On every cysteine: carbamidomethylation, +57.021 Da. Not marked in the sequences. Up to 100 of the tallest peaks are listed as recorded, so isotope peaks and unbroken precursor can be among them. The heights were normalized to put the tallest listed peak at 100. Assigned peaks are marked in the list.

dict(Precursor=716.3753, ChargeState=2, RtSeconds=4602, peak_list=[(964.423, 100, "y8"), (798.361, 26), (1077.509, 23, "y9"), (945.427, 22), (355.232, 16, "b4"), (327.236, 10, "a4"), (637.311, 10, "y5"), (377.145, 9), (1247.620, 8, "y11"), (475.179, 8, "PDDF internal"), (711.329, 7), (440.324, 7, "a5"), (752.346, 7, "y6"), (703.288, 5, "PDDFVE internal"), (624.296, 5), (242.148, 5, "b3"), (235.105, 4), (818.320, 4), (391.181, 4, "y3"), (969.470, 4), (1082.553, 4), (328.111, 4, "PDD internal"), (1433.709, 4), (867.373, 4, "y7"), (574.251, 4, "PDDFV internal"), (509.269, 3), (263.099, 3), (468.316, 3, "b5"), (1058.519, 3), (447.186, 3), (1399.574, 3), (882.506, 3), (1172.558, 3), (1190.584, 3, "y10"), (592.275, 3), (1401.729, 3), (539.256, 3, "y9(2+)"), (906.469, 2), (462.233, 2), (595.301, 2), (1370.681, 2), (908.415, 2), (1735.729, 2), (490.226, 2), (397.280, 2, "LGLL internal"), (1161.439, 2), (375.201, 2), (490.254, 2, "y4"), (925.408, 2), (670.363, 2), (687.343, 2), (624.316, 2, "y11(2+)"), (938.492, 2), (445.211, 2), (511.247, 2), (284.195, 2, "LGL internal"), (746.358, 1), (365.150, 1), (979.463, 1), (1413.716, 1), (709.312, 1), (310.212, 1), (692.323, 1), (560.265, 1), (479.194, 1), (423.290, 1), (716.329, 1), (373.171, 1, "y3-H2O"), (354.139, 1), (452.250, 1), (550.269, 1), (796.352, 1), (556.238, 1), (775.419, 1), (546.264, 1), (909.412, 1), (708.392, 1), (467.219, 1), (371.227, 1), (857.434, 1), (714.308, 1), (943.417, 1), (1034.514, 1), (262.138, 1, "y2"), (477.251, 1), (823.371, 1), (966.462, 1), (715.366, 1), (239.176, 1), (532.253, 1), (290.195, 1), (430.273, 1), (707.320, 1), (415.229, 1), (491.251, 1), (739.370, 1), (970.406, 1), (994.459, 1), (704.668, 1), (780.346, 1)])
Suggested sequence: ALGLLPDDFVEDK [99%]
Modified residues: none; Molecular formula: C65H102N14O22; Calculated mass: 1430.7293 Da; Mass error: +4.7 ppm; Intensity explained: 54%; Backbone bonds with an ion: 10 of 12; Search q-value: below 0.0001

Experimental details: The digesting enzyme was trypsin. MS/MS acquired on timsTOF Pro.